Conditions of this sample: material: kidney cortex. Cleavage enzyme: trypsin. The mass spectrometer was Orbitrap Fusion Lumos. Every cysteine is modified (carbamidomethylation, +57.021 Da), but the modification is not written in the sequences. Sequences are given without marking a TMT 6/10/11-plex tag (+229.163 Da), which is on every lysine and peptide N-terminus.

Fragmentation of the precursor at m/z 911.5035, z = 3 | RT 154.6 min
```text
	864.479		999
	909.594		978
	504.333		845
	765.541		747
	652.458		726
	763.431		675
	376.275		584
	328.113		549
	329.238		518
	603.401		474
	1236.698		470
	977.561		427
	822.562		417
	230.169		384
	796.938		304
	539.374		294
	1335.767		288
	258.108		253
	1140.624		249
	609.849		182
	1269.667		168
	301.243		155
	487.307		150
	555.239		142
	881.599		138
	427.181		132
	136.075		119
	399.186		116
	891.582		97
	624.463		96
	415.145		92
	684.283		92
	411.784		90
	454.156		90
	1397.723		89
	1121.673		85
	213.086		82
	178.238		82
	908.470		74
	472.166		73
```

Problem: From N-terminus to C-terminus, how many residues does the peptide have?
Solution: Residue count: 20.

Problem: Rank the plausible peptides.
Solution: VPLILGSPDDVQEYLTCVQK
Probability: 99%

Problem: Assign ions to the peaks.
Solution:
* 376.275 = y1 +K
* 504.333 = y2 +Q
* 603.401 = y3 +V
* 763.431 = y4 +C
* 864.479 = y5 +T
* 977.561 = y6 +L
* 1140.624 = y7 +Y
* 1269.667 = y8 +E
* 1397.723 = y9 +Q
* 329.238 = b1 +V
* 539.374 = b3 +PL
* 652.458 = b4 +I
* 765.541 = b5 +L
* 822.562 = b6 +G
* 909.594 = b7 +S
* 1121.673 = b9 +PD
* 1236.698 = b10 +D
* 1335.767 = b11 +V
* 487.307 = y2-17
* 891.582 = b7-18
* 301.243 = a1
* 624.463 = a4
* 881.599 = a7
* 213.086 = int. PD
* 258.108 = int. QE
* 328.113 = int. PDD
* 415.145 = int. SPDD
* 427.181 = int. PDDV
* 555.239 = int. PDDVQ
* 684.283 = int. PDDVQE
* 136.075 = imm Y
* 230.169 = intact tag

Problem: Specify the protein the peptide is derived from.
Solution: Fructose-1,6-bisphosphatase isozyme 2 (FBP2, A0ABI7WG32), residues 315 to 334.